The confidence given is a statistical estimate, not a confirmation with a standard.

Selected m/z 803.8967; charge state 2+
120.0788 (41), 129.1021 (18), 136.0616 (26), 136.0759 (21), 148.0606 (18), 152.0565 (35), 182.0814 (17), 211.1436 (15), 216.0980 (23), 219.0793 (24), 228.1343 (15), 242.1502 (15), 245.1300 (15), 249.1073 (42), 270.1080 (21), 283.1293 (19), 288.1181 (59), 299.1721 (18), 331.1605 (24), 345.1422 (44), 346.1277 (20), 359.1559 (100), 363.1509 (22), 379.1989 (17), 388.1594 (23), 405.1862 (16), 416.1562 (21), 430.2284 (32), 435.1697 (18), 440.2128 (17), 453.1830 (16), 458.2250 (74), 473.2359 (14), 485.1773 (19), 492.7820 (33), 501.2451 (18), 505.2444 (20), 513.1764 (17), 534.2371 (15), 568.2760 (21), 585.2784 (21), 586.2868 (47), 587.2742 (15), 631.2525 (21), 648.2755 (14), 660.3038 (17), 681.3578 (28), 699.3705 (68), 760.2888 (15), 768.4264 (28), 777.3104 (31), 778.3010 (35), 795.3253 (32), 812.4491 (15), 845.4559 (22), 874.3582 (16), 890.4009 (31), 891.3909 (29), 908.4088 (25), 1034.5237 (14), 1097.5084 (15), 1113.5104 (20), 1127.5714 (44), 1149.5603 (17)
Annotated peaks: 120.0788 [F immonium], 148.0606 [y1], 216.0980 [int. NT], 228.1343 [int. VQ], 242.1502 [int. QI], 249.1073 [y2], 270.1080 [b3-18], 288.1181 [b3], 299.1721 [int. AVQ], 331.1605 [a4], 345.1422 [y3-18], 346.1277 [y3-17], 359.1559 [b4], 363.1509 [y3], 430.2284 [a5], 440.2128 [b5-18], 458.2250 [b5], 568.2760 [b6-18], 586.2868 [b6], 681.3578 [b7-18], 699.3705 [b7], 777.3104 [y8-18], 778.3010 [y8-17], 795.3253 [y8], 812.4491 [b8], 890.4009 [y9-18], 891.3909 [y9-17], 908.4088 [y9], 1149.5603 [y11]
Rank 1: ATDAVQILGGNGFNTE
P(correct): 99%
Lower-ranked matches: none close
Modifications: none; Backbone bonds with an ion: 9 of 15; Protein's organism: Homo sapiens; Neutral mass: 1605.779 Da

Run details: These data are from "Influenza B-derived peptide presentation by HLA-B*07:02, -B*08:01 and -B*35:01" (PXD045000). Derived from Homo sapiens. Conditions of this sample: strain: C1R.B*35:01; material: B-lymphoblastoid cells; genotype: transfected with HLA-B*35:01; treatment: uninfected; extract: HLA class I peptides immunopurified with W6/32 antibody; fraction: pool 2. Proteolytic digestion was not part of the sample preparation. Instrument of acquisition: Q Exactive.